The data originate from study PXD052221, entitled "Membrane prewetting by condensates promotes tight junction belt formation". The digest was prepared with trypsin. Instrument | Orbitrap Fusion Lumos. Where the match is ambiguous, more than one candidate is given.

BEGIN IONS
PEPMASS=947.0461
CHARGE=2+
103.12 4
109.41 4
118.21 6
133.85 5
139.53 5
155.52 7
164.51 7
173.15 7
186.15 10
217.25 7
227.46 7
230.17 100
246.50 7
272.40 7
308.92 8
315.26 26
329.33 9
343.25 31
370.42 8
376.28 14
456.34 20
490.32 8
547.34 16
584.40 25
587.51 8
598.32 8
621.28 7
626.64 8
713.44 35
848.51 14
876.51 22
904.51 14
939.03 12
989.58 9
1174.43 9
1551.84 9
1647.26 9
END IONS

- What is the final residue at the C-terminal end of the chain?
  Lysine (K).

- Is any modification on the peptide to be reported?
  Yes, modified as follows: a TMT 6/10/11-plex tag on the N-terminus and a TMT 6/10/11-plex tag on K12.

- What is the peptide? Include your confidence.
  [TMT6plex]-ILQEYITQQGNK[TMT6plex] (near certain, 99%)

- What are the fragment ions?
  - whole tag, 230.17
- b4, 713.44
- b1, 343.25
- a1, 315.26
- b3, 584.40
- b5, 876.51
- b2, 456.34
- y3, 547.34
- y6, 904.51
- y1, 376.28
- a5, 848.51
- b6, 989.58
- y2, 490.32

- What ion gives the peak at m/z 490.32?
  The ion y2 gives the peak at m/z 490.32; it corresponds to the last 2 residues (NK), charge 1+.

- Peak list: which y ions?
  y1, y2, y3 and y6.

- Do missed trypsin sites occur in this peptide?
  Zero.

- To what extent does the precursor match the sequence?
  +0.2 ppm, based on a calculated m/z of 947.0459.